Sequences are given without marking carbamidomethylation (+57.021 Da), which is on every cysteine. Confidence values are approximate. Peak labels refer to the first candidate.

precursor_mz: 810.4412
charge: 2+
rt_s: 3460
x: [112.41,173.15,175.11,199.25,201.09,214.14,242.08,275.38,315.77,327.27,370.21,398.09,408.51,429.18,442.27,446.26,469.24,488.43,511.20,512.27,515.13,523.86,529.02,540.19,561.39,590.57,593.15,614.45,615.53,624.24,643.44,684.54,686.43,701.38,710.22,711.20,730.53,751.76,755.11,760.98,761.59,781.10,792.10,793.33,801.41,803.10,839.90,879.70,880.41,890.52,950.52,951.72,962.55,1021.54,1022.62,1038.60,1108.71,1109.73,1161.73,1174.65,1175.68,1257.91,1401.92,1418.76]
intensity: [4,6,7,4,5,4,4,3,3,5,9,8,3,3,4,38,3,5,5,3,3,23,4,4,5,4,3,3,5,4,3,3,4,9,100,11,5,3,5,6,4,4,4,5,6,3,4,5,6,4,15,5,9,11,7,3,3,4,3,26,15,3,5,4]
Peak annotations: 175.11 -> y1+, 446.26 -> y4+, 561.39 -> y5+, 890.52 -> y8+, 523.86 -> y9++, 1161.73 -> y10+, 760.98 -> y13++, 199.25 -> b2+, 730.53 -> b6+, 1174.65 -> b10+, 429.18 -> y4-NH3+, 442.27 -> b4-NH3+, 801.41 -> precursor-H2O++, 1175.68 -> b10+ M+1
Best hit: VVFLDRESLDATVR
P(correct): 99%
Calculated mass: 1618.8679 Da | Explained intensity: 30% | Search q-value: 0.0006

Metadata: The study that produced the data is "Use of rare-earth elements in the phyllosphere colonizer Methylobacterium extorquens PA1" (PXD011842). Species: Methylorubrum extorquens PA1. Conditions of this sample: strain: PA1; material: bacterial cells. The proteins underwent trypsin digestion. Instrument: Orbitrap Fusion; fragmentation: HCD. Expect fragment mass errors of up to 0.5 m/z.